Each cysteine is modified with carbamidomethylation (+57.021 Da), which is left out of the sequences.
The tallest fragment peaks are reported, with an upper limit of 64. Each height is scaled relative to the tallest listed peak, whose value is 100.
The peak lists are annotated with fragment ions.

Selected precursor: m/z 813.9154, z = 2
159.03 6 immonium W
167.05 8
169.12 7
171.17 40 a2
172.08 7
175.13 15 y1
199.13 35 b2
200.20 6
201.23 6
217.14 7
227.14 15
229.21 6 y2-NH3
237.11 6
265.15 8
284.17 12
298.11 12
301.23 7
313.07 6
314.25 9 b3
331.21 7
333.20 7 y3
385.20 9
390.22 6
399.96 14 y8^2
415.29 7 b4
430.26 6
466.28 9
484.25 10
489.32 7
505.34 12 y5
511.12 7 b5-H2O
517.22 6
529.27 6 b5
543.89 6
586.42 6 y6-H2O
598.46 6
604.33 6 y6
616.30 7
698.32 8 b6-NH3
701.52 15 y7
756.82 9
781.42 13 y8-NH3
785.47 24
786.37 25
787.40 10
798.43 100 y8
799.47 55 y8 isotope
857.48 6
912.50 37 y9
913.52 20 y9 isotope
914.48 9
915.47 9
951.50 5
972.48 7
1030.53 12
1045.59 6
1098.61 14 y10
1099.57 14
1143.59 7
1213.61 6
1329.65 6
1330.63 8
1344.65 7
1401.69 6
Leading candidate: VVDTNWNPPVTASAR
Match confidence: near certain, 99%
Theoretical neutral mass: 1625.8162 Da | Precursor error: +0.0 ppm | Matched intensity: 55% | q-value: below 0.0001 | Protein: Chorismate synthase (MSMEG_0887, A0QQV2) | Residues: 147-161 | Residues the ladder does not order: T11-A12, S13-A14

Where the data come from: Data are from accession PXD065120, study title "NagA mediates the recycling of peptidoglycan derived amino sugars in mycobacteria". Sample: Mycolicibacterium smegmatis. The sample: material: whole cells; medium: Middlebrook 7H9; time: mid-exponential phase (OD600 0.8); genotype: nagA deletion mutant. The proteins were cleaved with trypsin. Run on Orbitrap Fusion. MS2 resolution: low (0.5 m/z tolerance).